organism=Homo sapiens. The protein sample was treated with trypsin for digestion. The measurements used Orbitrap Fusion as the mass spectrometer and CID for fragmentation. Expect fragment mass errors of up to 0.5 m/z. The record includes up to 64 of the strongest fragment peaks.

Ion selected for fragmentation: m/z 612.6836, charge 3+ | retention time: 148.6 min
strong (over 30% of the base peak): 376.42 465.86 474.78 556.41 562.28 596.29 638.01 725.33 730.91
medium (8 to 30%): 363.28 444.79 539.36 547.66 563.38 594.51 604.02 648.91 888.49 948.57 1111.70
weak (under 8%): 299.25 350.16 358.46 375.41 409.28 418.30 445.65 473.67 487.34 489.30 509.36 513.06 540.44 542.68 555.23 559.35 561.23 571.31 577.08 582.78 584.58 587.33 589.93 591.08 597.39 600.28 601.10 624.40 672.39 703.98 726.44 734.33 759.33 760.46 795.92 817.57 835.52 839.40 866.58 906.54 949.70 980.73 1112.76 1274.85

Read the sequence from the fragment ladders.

The precursor's neutral mass is 1835.029 Da, given m/z 612.6836 and charge 3+.

We read the y series from the C-terminus, starting from water plus a proton (19.018):
y1 376.42: +357.40 = K(+229.16)
y2 562.28: +185.86 = W
y3 725.33: +163.05 = Y
y4 888.49: +163.16 = Y
MH+ exceeds the last y ion by 947.55, corresponding to a gap, left open

b series (read from the N-terminus; start 1.007, a proton):
b? 571.31: +570.30 = a gap, left open
b? 734.33: +163.02 = Y
b? 835.52: +101.19 = T
b? 948.57: +113.05 = L/I
b? 1111.70: +163.13 = Y
b? 1274.85: +163.15 = Y
Last b -> MH+ - H2O (whole peptide): 543.18 = possibly K(+229.16) + W

The steps fix <570.30>YTLYYWK(+229.16), where a mass stands for residues that they leave open. Read L as L or I.

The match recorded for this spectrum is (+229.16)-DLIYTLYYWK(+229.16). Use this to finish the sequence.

(+229.16)-DLI weighs 570.358, for the gap of 570.30.
Calculated mass 1835.028 Da; observed 1835.029 Da.

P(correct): 99%
Peak assignments:
mz,ion
556.41,b7(2+)
562.28,y2
638.01,b8(2+)
376.42,y1
730.91,b9(2+)
465.86,b6-H2O(2+)
725.33,y3
474.78,b6(2+)
948.57,b6
547.66,b7-H2O(2+)
1111.70,b7
363.28,y3(2+)
563.38,y2 iso1
888.49,y4
444.79,y4(2+)
726.44,y3 iso1
1274.85,b8
835.52,b5
949.70,b6 iso1
1112.76,b7 iso1
734.33,b4
571.31,b3
418.30,b5(2+)